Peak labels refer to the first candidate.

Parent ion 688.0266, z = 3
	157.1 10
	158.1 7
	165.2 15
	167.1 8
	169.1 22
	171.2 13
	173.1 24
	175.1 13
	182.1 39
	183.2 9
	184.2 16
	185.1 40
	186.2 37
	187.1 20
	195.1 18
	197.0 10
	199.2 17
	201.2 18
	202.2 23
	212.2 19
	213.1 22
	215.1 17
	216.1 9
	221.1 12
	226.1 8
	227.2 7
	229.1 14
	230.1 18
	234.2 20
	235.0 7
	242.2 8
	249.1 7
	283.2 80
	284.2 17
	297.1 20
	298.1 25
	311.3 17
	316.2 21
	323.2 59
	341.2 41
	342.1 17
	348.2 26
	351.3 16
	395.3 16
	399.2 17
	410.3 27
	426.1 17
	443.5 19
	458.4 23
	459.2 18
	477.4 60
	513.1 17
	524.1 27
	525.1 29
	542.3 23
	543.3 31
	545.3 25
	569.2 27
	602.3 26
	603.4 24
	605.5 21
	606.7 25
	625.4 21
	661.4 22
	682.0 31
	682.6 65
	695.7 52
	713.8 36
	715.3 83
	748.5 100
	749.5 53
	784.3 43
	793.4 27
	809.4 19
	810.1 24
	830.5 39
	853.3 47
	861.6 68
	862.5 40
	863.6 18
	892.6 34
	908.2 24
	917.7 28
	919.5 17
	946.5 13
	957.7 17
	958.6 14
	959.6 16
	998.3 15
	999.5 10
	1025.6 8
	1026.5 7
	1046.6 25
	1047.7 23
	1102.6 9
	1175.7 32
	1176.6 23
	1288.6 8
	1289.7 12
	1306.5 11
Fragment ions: 748.5 [y7], 861.6 [y8], 477.4 [y4], 749.5 [y7 13C], 695.7 [y12++], 853.3 [y15++], 341.2 [b3-NH3], 862.5 [y8 13C], 1175.7 [y10], 524.1 [y9++], 793.4 [b14++], 348.2 [y3], 1046.6 [y9], 202.2 [a2], 542.3 [b5-H2O], 1176.6 [y10 13C], 213.1 [b2-NH3], 661.4 [y6], 234.2 [y2], 212.2 [b2-H2O], 809.4 [y14++], 230.1 [b2], 1288.6 [y11]
Peptide candidates:
1. QTQSDLTIEK(cam)ISALENSK: 0.90
Modified residues: carbamidomethylation on K10
Chemical formula: C86H148N24O34
Calculated mass: 2061.0590 Da
Precursor mass error: -0.5 ppm
Intensity explained: 32%
Source protein: Serine/threonine-protein kinase tousled-like 2 (TLK2, Q86UE8)
Position in protein: 207-224
Neutral mass: 2061.058 Da
Order not shown by the fragments: Q1-T2, D5-L6, A13-L14, S17-K18

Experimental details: Taxonomy: Homo sapiens. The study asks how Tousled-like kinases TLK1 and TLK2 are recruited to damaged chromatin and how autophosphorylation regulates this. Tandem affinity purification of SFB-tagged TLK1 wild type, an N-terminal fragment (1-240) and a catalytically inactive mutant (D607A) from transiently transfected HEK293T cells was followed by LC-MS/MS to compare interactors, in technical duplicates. Sample conditions: strain: HEK293T; material: cells; treatment: tandem affinity purification with SFB-TLK1 bait; extract: streptavidin and S-protein affinity purified complexes. Digest: trypsin. Recorded on Orbitrap Fusion Lumos. Fragment masses are of low resolution, good to about 0.5 m/z.